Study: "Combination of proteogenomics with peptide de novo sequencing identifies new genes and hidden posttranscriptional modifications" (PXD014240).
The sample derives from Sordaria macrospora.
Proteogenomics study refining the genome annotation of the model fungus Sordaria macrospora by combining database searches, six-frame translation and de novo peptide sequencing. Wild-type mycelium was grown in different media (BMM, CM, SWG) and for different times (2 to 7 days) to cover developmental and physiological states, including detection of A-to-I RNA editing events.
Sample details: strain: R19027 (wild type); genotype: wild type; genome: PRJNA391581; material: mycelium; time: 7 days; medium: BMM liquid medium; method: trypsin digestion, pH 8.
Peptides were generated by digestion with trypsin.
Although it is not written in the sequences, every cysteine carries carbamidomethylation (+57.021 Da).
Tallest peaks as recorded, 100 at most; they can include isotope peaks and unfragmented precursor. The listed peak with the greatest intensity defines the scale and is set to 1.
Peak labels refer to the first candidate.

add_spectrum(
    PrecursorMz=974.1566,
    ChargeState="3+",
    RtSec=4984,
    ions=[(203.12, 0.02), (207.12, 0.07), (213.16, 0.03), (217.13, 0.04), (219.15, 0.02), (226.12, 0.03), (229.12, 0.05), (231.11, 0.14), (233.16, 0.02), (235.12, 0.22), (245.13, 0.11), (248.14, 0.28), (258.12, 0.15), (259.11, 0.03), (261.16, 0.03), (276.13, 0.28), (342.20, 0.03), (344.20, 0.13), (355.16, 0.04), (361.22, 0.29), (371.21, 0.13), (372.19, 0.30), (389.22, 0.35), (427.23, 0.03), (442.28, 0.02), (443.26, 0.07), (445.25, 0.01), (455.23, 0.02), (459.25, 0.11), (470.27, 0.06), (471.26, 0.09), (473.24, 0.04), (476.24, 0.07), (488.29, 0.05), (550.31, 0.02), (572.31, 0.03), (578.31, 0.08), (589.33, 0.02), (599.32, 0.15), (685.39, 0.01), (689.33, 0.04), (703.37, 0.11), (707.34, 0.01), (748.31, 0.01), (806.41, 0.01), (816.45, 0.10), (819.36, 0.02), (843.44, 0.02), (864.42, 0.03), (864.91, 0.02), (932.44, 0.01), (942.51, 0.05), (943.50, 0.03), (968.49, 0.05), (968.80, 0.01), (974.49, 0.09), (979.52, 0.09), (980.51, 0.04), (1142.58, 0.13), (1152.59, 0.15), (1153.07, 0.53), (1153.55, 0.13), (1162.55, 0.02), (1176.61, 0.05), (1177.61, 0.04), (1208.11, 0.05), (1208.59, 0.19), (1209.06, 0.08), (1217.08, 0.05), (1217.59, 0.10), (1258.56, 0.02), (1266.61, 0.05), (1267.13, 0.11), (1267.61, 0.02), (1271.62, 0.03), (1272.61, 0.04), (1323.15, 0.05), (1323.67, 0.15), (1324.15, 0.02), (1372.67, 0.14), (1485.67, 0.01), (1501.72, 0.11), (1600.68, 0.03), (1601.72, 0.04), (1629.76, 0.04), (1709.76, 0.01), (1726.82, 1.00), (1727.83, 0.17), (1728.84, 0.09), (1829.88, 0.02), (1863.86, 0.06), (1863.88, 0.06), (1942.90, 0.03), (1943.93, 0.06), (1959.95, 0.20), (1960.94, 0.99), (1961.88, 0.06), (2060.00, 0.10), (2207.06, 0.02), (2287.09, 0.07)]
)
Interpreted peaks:
y3 +SVR: 361.22
y4 +N[Deamidated]: 476.24
y5 +I: 589.33
y6 +N: 703.37
y7 +I: 816.45
y8 +Y: 979.52
y9 +Y: 1142.58
y10 +E: 1271.62
y11 +T: 1372.67
y12 +E: 1501.72
y13 +Q: 1629.76
y14 +P: 1726.82
y15 +H: 1863.88
y15++: 932.44
y16 +P: 1960.94
y17 +V: 2060.00
y18 +F: 2207.06
y20++ +EP: 1217.08
y21++ +V: 1266.61
y22++ +L: 1323.15
b2 +QF: 276.13
b3 +L: 389.22
b4 +V: 488.29
y3-NH3: 344.20
y5-NH3: 572.31
y16-H2O: 1942.90
y16-NH3: 1943.93
y19-NH3: 2287.09
y20-NH3++: 1208.59
b2-H2O: 258.12
b2-NH3: 259.11
b3-H2O: 371.21
b3-NH3: 372.19
b4-H2O: 470.27
b4-NH3: 471.26
b5-H2O: 599.32
b7-H2O: 843.44
b8-H2O: 942.51
b8-NH3: 943.50
b10-H2O: 1176.61
a2: 248.14
PH-CO internal: 207.12
LV internal: 213.16
PF-CO internal: 217.13
PQ internal: 226.12
VE internal: 229.12
FL-CO internal: 233.16
PH internal: 235.12
PF internal: 245.13
FL internal: 261.16
LVE internal: 342.20
PQE internal: 355.16
VEPF internal: 473.24
PFVPH internal: 578.31
PQETEY internal: 748.31
b10-H2O iso1: 1177.61
y14 iso1: 1727.83
y14 iso2: 1728.84
ID: QFLVEPFVPHPQETEYYININ[Deamidated]SVR
Confidence: 99%
Modified residues: deamidation on N21
Elemental formula: C136H198N32O40
Error: +1.3 ppm
Matched intensity: 73%
From protein: ATP citrate synthase (acl2, A0A8S8ZNP2)
Taxon: Sordaria macrospora
Precursor neutral mass: 2919.448 Da